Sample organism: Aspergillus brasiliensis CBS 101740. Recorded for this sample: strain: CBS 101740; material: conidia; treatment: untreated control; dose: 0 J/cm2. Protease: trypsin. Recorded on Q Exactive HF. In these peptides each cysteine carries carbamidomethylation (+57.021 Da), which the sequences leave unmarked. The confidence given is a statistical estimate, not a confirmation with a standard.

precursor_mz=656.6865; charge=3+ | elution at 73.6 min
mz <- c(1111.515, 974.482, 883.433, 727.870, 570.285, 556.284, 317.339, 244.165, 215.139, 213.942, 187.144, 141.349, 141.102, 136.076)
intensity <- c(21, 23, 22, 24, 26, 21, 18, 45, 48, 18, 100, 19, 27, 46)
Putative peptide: TILWPVFHYQIPDNPK
Estimated confidence: fairly confident, 90%
Modifications: none
Calculated monoisotopic mass: 1967.0305 Da
Precursor error: +3.6 ppm
Bond coverage: 6 of 15
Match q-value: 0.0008
Source protein: Uncharacterized protein (ASPBRDRAFT_48613, A0A1L9U4S3)
Position in protein: 257-272
Taxon: Aspergillus brasiliensis
Peak annotations:
  187.144 a_2
  215.139 b_2
  136.076 imm(Y)
  244.165 y_2
  570.285 y_5
  727.870 y_12++
  974.482 y_8
  556.284 y_9++